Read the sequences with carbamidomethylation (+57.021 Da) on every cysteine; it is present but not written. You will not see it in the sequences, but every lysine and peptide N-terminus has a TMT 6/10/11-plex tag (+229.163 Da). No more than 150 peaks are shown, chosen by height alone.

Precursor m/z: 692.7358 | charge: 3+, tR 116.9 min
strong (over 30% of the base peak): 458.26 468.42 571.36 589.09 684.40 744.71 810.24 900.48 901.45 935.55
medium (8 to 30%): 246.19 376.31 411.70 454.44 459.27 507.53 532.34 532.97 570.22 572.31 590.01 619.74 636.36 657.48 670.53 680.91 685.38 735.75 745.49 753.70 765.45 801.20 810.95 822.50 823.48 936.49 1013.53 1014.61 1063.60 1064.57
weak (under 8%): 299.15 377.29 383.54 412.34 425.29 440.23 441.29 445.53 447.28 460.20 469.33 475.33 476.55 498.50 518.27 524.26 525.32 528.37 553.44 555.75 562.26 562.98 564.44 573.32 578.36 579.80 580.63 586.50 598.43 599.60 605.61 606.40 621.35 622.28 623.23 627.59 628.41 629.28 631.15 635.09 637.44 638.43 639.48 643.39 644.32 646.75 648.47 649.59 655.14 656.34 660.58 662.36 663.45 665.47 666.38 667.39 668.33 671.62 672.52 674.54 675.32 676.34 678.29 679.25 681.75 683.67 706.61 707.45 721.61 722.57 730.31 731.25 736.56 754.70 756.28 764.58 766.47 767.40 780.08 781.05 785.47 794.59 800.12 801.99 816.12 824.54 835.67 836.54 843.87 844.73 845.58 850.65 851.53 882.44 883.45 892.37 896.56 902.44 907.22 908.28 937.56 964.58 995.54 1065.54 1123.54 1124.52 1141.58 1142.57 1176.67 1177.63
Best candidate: FFLQGIQLN(+0.98)TILPDAR (0.90)
Modifications: deamidation on N9
Chemical formula: C94[13C]4H155N22[15N]O26
Mass error: +11.4 ppm
Explained intensity: 61%
Species: Homo sapiens
Fragment annotation: 589.09 (b8++); 744.71 (b11-H2O++); 458.26 (y4); 810.24 (b12++); 571.36 (y5); 900.48 (y8); 468.42 (b6++); 684.40 (y6); 935.55 (b6); 901.45 (y8 isotope); 753.70 (b11++); 822.50 (b5); 1063.60 (b7); 936.49 (b6 isotope); 507.53 (y9++); 572.31 (y5 isotope); 459.27 (y4 isotope); 801.20 (b12-H2O++); 1013.53 (y9); 1064.57 (b7 isotope); 765.45 (b4); 532.34 (b7++); 246.19 (y2); 823.48 (b5 isotope); 685.38 (y6 isotope); 411.70 (b5++); 1014.61 (y9 isotope); 766.47 (b4 isotope); 785.47 (y7); 1141.58 (y10); 1176.67 (b8); 524.26 (b2); 1177.63 (b8 isotope)

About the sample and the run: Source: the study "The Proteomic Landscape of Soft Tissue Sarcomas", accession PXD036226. The sample was taken from Homo sapiens. Recorded for this sample: material: formalin-fixed paraffin-embedded tumour tissue; clinical group: soft tissue sarcoma; mixed: 10 sarcoma patient samples plus pooled reference; fraction: high-pH fraction 05. Proteins were proteolysed with trypsin. Acquisition details: instrument Orbitrap Fusion Lumos, fragmentation CID. MS2 resolution: low (0.5 m/z tolerance).